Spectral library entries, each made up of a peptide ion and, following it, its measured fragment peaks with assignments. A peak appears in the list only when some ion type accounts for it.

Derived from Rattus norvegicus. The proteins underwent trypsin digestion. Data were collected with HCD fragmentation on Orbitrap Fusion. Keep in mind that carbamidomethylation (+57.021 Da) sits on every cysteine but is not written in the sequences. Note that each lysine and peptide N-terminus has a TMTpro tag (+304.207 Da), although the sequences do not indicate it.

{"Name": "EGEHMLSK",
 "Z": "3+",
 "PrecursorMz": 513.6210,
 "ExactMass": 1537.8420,
 "ions": {"201.123": [1, "internal-LS"], "249.097": [1, "internal-EH-H2O"], "267.109": [1, "internal-EH"], "269.107": [4, "internal-HM"], "305.214": [10, "cleaved tag"], "324.130": [3, "internal-GEH"], "370.188": [5, "b4-H2O++"], "379.193": [74, "b4++"], "406.261": [1, "a1"], "434.257": [10, "b1"], "444.714": [8, "b5++"], "451.320": [19, "y1"], "491.278": [10, "b2"], "520.341": [2, "y2-H2O"], "535.766": [1, "b7-H2O++"], "538.352": [41, "y2"], "592.326": [21, "a3"], "620.321": [100, "b3"], "651.436": [29, "y3"], "729.385": [5, "a4"], "757.379": [12, "b4"], "782.476": [8, "y4"], "888.418": [2, "b5"]}}
Confidence: near certain